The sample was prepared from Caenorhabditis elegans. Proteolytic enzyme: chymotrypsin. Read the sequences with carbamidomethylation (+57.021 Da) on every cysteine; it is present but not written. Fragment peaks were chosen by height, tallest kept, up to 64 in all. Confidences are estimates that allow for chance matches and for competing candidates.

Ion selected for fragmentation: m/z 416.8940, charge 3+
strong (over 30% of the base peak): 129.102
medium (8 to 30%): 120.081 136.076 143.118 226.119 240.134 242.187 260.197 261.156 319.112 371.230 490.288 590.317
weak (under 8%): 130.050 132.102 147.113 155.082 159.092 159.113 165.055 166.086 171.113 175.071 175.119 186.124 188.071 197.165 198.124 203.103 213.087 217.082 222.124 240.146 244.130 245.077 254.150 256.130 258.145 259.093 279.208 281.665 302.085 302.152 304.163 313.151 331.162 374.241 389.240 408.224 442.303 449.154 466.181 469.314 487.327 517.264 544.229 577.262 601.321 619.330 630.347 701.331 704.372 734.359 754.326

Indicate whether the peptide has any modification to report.
No modifications to list.

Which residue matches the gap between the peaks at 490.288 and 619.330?
Between the peaks lies a gap of 129.042, matching glutamate (E), for which the residue mass is 129.043.

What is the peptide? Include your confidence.
#1 LKSSVDETEKL, probability 99%

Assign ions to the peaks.
132.102 [y(1)]; 260.197 [y(2)]; 389.240 [y(3)]; 490.288 [y(4)]; 619.330 [y(5)]; 734.359 [y(6)]; 242.187 [b(2)]; 630.347 [b(6)]; 371.230 [y(3)-H2O]; 601.321 [y(5)-H2O]

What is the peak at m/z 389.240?
m/z 389.240 is labelled y(3), which refers to the last 3 residues (EKL), charge 1+.

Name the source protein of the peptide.
Nop domain-containing protein (nol-58, O45012), residues 76 to 86.

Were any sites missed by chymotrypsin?
Total missed: 1 (after L1).

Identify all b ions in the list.
b2 and b6.